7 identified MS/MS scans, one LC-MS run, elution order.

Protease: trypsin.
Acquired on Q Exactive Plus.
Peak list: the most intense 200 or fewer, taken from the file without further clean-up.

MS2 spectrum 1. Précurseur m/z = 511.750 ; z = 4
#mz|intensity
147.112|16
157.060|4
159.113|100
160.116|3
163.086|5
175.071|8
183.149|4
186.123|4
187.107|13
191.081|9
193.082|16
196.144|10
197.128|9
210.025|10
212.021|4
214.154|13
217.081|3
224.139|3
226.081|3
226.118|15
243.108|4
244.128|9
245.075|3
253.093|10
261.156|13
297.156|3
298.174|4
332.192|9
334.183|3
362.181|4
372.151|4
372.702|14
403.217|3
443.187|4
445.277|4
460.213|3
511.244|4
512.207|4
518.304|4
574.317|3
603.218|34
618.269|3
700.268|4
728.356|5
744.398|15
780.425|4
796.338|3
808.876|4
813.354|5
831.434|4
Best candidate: SVQIHDTTGKDC[Carbamidomethyl]QEIANK
Chance of being right: 0.90
Modified residues: carbamidomethylation on C12 | Chemical formula: C83H138N26O32S | Theoretical neutral mass: 2042.9691 Da | Observed mass: 2042.971 Da
Peaks accounted for: 147.11 (y1) | 159.11 (a2) | 160.12 (a2+i) | 186.12 (internal-GK) | 187.11 (b2) | 217.08 (internal-DT) | 244.13 (y2-NH3) | 253.09 (internal-HD) | 261.16 (y2) | 297.16 (b3-H2O) | 332.19 (y3) | 445.28 (y4) | 574.32 (y5) | 808.88 (y14^2)

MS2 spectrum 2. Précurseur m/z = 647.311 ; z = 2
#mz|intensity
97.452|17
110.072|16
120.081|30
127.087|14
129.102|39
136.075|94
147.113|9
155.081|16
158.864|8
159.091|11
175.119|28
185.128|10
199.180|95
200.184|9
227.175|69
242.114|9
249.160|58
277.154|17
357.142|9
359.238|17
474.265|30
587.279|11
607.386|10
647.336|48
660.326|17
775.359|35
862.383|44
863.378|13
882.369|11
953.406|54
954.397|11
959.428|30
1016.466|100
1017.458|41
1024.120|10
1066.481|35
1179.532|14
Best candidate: IYGPSDADDALR isolated at M+1
Chance of being right: 0.99
Modified residues: none | Chemical formula: C55H85N15O21 | Theoretical neutral mass: 1291.6044 Da | Observed mass: 1292.607 Da (M+1 peak)
Peaks accounted for: 127.09 (internal-GP-CO) | 136.08 (Imm-Y) | 155.08 (internal-GP) | 175.12 (y1) | 185.13 (internal-AL) | 242.11 (internal-GPS) | 249.16 (a2) | 277.15 (b2) | 357.14 (internal-GPSD) | 359.24 (y3) | 474.27 (y4) | 660.33 (y6) | 775.36 (y7) | 862.38 (y8) | 959.43 (y9) | 1016.47 (y10) | 1179.53 (y11)

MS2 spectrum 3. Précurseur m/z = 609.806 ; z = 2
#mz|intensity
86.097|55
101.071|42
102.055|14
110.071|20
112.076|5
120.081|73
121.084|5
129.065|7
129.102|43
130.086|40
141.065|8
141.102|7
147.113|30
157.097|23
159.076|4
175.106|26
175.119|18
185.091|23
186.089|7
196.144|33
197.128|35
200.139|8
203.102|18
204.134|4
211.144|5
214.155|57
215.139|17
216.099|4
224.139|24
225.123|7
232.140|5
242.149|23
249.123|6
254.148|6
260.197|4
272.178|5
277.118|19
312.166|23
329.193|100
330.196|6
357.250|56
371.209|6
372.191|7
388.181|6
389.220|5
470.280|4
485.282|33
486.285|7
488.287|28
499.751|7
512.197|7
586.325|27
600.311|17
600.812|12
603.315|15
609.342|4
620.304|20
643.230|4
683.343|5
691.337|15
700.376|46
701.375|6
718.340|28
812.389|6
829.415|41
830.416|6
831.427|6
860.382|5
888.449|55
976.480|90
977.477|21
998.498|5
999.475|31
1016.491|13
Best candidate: TTQGIDDMPLK
Chance of being right: 0.99
Modified residues: none | Chemical formula: C51H87N13O19S | Theoretical neutral mass: 1217.5962 Da | Observed mass: 1217.597 Da
Peaks accounted for: 86.10 (Imm-L/I) | 101.07 (Imm-Q) | 129.10 (y1-H2O) | 130.09 (y1-NH3) | 147.11 (y1) | 175.11 (a2) | 185.09 (b2-H2O) | 203.10 (b2) | 260.20 (y2) | 357.25 (y3) | 388.18 (b4) | 470.28 (y4-H2O) | 488.29 (y4) | 499.75 (y9-H2O^2) | 603.32 (y5) | 718.34 (y6) | 888.45 (y8) | 998.50 (y9-H2O) | 999.48 (y9-NH3) | 1016.49 (y9)

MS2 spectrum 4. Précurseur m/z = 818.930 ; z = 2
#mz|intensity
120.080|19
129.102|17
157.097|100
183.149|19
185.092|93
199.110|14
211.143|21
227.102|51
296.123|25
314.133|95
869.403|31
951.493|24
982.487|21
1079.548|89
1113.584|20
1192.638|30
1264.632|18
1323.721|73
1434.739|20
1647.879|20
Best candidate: SPEPISTQTHSVQIL
Chance of being right: 0.90
Modified residues: none | Chemical formula: C71H117N19O25 | Theoretical neutral mass: 1635.8468 Da | Observed mass: 1635.845 Da
Peaks accounted for: 157.10 (a2) | 183.15 (internal-PI-CO) | 185.09 (b2) | 211.14 (internal-PI) | 227.10 (internal-PE) | 296.12 (b3-H2O) | 314.13 (b3) | 1113.58 (y10) | 1323.72 (y12) | 1434.74 (y13-H2O)

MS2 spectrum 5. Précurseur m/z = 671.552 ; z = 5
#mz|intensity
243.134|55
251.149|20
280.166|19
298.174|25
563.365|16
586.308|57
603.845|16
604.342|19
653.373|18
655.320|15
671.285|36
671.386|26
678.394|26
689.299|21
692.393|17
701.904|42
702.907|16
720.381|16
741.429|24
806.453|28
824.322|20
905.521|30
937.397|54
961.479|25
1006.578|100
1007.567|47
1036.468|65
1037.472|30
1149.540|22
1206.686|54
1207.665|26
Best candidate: LESEETIVLEAHDAQGDIPVTVTVQDFLKR isolated at M+1
Chance of being right: 0.90
Modified residues: none | Chemical formula: C147H238N38O51 | Theoretical neutral mass: 3351.7198 Da | Observed mass: 3352.724 Da (M+1 peak)
Peaks accounted for: 243.13 (b2) | 280.17 (internal-PVT-H2O) | 298.17 (internal-PVT) | 563.37 (y4) | 603.85 (y10^2) | 604.34 (y10^2+i) | 678.39 (y5) | 689.30 (b6) | 701.90 (y12^2) | 806.45 (y6) | 905.52 (y7) | 1006.58 (y8) | 1206.69 (y10)

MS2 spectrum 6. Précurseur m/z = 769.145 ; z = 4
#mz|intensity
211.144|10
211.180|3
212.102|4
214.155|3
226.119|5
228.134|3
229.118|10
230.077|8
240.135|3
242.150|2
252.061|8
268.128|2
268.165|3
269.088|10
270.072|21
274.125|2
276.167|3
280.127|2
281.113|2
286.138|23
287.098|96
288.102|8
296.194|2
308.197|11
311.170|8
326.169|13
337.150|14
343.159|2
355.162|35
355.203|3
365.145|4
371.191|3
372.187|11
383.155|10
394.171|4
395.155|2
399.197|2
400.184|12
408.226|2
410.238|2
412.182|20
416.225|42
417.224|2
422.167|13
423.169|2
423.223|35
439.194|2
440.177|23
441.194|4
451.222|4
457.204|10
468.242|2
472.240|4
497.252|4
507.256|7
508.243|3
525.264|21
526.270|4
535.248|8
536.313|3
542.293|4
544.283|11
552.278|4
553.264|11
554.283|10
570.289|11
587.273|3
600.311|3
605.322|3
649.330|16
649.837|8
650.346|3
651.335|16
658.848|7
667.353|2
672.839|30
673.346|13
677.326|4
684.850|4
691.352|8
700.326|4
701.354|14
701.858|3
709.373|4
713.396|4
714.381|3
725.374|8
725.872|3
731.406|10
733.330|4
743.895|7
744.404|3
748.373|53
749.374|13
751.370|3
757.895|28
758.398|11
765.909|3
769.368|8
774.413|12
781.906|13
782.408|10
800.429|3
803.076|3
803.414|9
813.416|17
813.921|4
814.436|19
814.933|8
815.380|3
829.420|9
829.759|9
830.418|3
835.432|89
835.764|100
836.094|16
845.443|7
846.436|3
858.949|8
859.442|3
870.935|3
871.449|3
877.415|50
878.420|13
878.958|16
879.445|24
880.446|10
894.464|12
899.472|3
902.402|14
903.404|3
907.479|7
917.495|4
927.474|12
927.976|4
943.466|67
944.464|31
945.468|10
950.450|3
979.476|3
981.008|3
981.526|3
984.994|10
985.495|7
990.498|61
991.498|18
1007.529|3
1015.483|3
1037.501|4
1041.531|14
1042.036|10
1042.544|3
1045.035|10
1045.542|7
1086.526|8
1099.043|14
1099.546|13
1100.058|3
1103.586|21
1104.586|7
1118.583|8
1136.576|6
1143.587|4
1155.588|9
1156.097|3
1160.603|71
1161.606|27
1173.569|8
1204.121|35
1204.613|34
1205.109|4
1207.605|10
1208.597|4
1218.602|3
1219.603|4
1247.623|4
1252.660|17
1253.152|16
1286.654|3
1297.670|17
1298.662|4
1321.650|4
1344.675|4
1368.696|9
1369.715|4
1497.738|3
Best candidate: GNDLGLPPIDLDLDKEAHGILEGFQPSGR
Chance of being right: 0.98
Modified residues: none | Chemical formula: C135H213N37O45 | Theoretical neutral mass: 3072.5516 Da | Observed mass: 3072.551 Da
Peaks accounted for: 211.14 (internal-LP) | 226.12 (internal-QP) | 229.12 (internal-DL) | 230.08 (internal-ND) | 268.17 (internal-GLP) | 269.09 (b3-H2O) | 270.07 (b3-NH3) | 286.14 (internal-DLG) | 287.10 (b3) | 288.10 (b3+i) | 308.20 (internal-LPP) | 326.17 (internal-PID) | 343.16 (internal-NDL) | 372.19 (a4) | 383.16 (b4-NH3) | 399.20 (y4-NH3) | 400.18 (b4) | 416.23 (y4) | 417.22 (y4+i) | 423.22 (internal-PPID) | 439.19 (b5-H2O) | 440.18 (b5-NH3) | 457.20 (b5) | 472.24 (internal-DLDK) | 542.29 (a6) | 544.28 (y5) | 552.28 (b6-H2O) | 553.26 (b6-NH3) | 554.28 (internal-PIDLD) | 570.29 (b6) | 649.33 (y12^2) | 649.84 (y12^2+i) | 651.34 (internal-PPIDLD) | 684.85 (y13^2) | 691.35 (y6) | 748.37 (y7) | 749.37 (y7+i) | 803.08 (y22^3) | 803.41 (y22^3+i) | 813.42 (y15^2) | 813.92 (y15^2+i) | 835.43 (y23^3) | 835.76 (y23^3+i) | 836.09 (y23^3+2i) | 870.94 (y16^2) | 877.42 (y8) | 878.42 (y8+i) | 927.47 (y17^2) | 927.98 (y17^2+i) | 984.99 (y18^2) | 985.50 (y18^2+i) | 990.50 (y9) | 991.50 (y9+i) | 1041.53 (y19^2) | 1042.04 (y19^2+i) | 1042.54 (y19^2+2i) | 1099.04 (y20^2) | 1099.55 (y20^2+i) | 1103.59 (y10) | 1104.59 (y10+i) | 1143.59 (y11-NH3) | 1155.59 (y21^2) | 1156.10 (y21^2+i) | 1160.60 (y11) | 1161.61 (y11+i) | 1204.12 (y22^2) | 1204.61 (y22^2+i) | 1205.11 (y22^2+2i) | 1252.66 (y23^2) | 1253.15 (y23^2+i) | 1297.67 (y12) | 1368.70 (y13) | 1497.74 (y14)

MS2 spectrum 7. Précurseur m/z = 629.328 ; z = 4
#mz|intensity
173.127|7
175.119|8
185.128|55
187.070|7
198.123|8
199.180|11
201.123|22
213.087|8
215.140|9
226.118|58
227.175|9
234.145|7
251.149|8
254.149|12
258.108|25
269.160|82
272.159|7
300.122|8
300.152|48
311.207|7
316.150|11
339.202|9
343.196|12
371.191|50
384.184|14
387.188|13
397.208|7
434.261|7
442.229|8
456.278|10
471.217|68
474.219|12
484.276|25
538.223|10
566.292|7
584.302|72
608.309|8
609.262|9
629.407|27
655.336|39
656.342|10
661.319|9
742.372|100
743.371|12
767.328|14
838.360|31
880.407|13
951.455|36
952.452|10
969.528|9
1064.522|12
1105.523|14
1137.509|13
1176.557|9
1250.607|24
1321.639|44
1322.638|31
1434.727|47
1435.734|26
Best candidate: IADALASAAGHLDDLPGALSALSDLH
Chance of being right: 0.90
Modified residues: none | Chemical formula: C109H176N30O38 | Theoretical neutral mass: 2513.2762 Da | Observed mass: 2513.283 Da
Peaks accounted for: 173.13 (internal-LS-CO) | 185.13 (b2) | 187.07 (internal-AD) | 201.12 (internal-LS) | 226.12 (internal-PGA) | 251.15 (y2-H2O) | 258.11 (internal-ADA) | 269.16 (y2) | 272.16 (a3) | 300.15 (b3) | 316.15 (internal-LSD) | 339.20 (internal-LPGA) | 343.20 (a4) | 371.19 (b4) | 384.18 (y3) | 387.19 (internal-ALSD) | 456.28 (a5) | 471.22 (y4) | 484.28 (b5) | 566.29 (y5-H2O) | 584.30 (y5) | 655.34 (y6) | 656.34 (y6+i) | 661.32 (b14^2) | 742.37 (y7) | 743.37 (y7+i) | 1321.64 (b14) | 1322.64 (b14+i) | 1434.73 (b15) | 1435.73 (b15+i)